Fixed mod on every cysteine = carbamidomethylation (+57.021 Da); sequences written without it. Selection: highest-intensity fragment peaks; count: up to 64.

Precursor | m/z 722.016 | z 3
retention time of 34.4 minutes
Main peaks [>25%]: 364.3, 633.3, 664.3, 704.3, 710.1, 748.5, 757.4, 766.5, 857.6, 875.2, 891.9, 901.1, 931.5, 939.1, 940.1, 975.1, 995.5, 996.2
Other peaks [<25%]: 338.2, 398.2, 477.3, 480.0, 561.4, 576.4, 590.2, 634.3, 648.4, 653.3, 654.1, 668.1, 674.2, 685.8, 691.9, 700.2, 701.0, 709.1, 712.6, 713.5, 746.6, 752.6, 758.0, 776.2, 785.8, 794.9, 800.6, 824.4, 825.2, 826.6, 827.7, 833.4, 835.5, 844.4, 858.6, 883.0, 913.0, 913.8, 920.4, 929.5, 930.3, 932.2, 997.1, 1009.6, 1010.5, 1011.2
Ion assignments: y3 (364.3) | b5-H2O (398.2) | y4 (477.3) | y5 (576.4) | y6 (633.3) | y6 M+1 (634.3) | y19+++ (674.2) | b14-H2O++ (701.0) | b14++ (710.1) | y7 (746.6) | b15++ (766.5) | y14++ (776.2) | b16-H2O++ (785.8) | b16++ (794.9) | y15++ (824.4) | y8 (833.4) | b17++ (844.4) | y16++ (875.2) | b18++ (901.1) | y9 (920.4) | b19++ (929.5) | y17++ (931.5) | y18++ (975.1) | b20++ (1009.6) | y19++ (1010.5)
Sequence: GSASITPHDQYSSSIGVLGCK
Estimated confidence: 0.99
Molecular formula: C91H146N26O33S; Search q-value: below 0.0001; Residues the ladder does not order: G1-S2, H8-S12

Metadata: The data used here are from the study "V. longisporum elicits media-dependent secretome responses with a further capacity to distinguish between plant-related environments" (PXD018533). The material is from Verticillium longisporum. Conditions of this sample: strain: Vl43; material: culture supernatant (exoproteome); medium: simulated xylem medium; time: 4 days in test medium after 4 days pre-culture. Peptides were produced with trypsin as the protease. Acquisition: CID on LTQ Orbitrap Velos. Fragment tolerance: 0.5 m/z.